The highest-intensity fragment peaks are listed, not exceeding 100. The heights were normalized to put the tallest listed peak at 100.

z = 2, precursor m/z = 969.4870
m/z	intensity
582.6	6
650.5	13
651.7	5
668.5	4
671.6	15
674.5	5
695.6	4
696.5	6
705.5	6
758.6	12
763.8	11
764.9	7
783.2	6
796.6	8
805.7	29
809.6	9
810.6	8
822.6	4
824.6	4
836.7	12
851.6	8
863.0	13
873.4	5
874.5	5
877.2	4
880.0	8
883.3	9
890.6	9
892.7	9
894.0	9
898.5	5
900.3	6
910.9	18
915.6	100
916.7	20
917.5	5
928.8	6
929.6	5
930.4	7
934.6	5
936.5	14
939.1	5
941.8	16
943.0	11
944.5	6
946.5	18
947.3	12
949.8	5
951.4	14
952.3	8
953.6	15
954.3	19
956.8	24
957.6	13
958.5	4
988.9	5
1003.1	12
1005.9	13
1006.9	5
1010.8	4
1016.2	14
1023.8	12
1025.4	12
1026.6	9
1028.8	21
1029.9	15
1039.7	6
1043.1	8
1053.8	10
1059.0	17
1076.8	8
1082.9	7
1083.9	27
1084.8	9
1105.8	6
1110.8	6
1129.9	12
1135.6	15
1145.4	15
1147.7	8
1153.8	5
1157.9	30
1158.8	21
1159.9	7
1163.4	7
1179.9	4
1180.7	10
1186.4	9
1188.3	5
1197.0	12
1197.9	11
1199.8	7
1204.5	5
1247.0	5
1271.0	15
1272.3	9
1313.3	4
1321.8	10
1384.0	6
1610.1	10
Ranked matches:
1) TINPELLEIPSDM[Oxidation]FFR (confidence 90%)
Modifications: oxidation on M13
Mass error: -0.5 ppm
Explained intensity: 34%
Backbone bonds with an ion: 6 of 15
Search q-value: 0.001
From protein: Carbonic anhydrase (SELMODRAFT_36096, D8QRS8)
Location: 93-108
Organism: Selaginella moellendorffii
Neutral mass: 1936.959 Da
Residues the ladder does not order: T1-N3, P4-E5, P10-R16
Fragment ions:
  915.6 y7
  1028.8 y8
  1157.9 y9
  1271.0 y10
  1384.0 y11
  1610.1 y13
  805.7 y13++
  668.5 b6
  910.9 b8
  1023.8 b9
  1010.8 y8-H2O
  650.5 b6-H2O
  763.8 b7-H2O
  892.7 b8-H2O
  1005.9 b9-H2O
  1179.9 a11
  764.9 b7-H2O isotope
  916.7 y7 isotope
  1029.9 y8 isotope
  1158.8 y9 isotope

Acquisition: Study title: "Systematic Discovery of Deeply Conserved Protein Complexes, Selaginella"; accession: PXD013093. Organism: Selaginella moellendorffii. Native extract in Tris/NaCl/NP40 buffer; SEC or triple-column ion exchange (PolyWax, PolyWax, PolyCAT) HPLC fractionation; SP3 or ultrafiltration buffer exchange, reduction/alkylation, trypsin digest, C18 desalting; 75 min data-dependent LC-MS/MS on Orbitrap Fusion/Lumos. The sample: run type: fraction series; material: green tissue; extract: native protein extract, size exclusion chromatography; fraction: SEC fraction 40. Proteolysis: trypsin. Recorded on Orbitrap Fusion Lumos. Expect fragment mass errors of up to 0.5 m/z.